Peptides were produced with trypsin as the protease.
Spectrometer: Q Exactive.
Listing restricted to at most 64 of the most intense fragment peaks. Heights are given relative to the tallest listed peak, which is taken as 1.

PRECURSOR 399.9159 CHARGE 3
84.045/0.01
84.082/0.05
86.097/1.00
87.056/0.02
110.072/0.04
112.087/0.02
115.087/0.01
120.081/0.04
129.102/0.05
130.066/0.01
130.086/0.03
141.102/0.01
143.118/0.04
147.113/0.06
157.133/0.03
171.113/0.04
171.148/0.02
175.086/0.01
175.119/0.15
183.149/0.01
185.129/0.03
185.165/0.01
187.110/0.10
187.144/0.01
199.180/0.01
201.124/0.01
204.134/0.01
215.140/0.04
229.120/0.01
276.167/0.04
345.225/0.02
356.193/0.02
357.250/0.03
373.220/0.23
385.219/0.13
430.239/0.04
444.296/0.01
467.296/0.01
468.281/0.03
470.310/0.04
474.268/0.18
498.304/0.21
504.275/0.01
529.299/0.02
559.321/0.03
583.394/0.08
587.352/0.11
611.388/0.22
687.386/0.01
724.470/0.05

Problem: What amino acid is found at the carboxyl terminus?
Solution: R (arginine).

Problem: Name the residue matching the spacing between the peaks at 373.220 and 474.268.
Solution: Gap 101.048: threonine (T), residue mass 101.048.

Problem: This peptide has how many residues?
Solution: Peptide length = 10 residues.

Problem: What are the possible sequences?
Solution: RVEILITPTR (very high)

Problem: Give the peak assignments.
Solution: imm L/I at 86.097 | y3 at 373.220 | b5 at 611.388 | b4 at 498.304 | y4 at 474.268 | y1 at 175.119 | b3 at 385.219 | y5 at 587.352 | a5 at 583.394 | b6 at 724.470 | b2-NH3 2+ at 120.081 | y2 at 276.167 | a4 at 470.310 | internal IT at 215.140 | imm R-NH3 at 112.087 | y3-NH3 at 356.193 | imm E-H2O at 84.045 | internal IT-CO at 187.144 | internal VE at 229.120 | internal VE-CO at 201.124

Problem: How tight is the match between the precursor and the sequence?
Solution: +1.5 ppm, based on a calculated m/z of 399.9153.

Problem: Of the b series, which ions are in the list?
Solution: b3, b4, b5 and b6.

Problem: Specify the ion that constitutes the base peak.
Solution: At m/z 86.097 the ion is imm L/I, which denotes the immonium ion of leucine or isoleucine.